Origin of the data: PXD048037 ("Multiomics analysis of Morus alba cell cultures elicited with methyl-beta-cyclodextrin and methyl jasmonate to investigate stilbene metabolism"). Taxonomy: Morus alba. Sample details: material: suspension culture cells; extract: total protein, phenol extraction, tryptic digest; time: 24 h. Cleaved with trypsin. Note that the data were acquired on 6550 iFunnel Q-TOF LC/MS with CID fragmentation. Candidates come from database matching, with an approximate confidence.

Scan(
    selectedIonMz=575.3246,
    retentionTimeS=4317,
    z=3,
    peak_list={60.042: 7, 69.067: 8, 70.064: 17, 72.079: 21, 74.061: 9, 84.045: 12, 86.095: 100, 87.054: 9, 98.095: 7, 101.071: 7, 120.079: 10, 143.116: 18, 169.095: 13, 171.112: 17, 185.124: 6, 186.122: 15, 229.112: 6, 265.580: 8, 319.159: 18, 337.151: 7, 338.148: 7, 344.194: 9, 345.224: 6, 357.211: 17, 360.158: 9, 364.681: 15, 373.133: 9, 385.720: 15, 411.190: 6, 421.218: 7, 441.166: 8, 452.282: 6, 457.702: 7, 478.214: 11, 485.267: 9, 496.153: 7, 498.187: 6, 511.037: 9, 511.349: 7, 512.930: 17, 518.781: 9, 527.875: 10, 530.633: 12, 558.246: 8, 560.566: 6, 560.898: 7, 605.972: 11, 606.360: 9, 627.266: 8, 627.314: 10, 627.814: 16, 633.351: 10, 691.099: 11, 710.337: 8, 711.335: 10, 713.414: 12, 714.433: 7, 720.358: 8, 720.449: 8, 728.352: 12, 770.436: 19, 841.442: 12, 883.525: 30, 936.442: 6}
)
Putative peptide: AVENVNTIIGPALIGKD
Confidence: 99%
Next best: nothing close
Elemental formula: C76H130N20O25
Explained intensity: 53%
Bond coverage: 8 of 16
From protein: phosphopyruvate hydratase (L484_003561, W9RDF9)
Measured neutral mass: 1722.952 Da
Order not shown by the fragments: A1-V2, E3-V5, P11-I14, G15-D17
Fragment assignments: 319.159 (y3), 713.414 (y7), 357.211 (y7^2+), 770.436 (y8), 385.720 (y8^2+), 883.525 (y9), 606.360 (y12^2+), 171.112 (b2), 627.314 (b6), 728.352 (b7), 841.442 (b8), 710.337 (b7-H2O), 711.335 (b7-NH3), 143.116 (a2), 169.095 (internal-PA), 186.122 (internal-GK), 452.282 (internal-PALIG), 70.064 (immonium P), 72.079 (immonium V), 74.061 (immonium T), 84.045 (immonium E-H2O), 86.095 (immonium L/I), 87.054 (immonium N)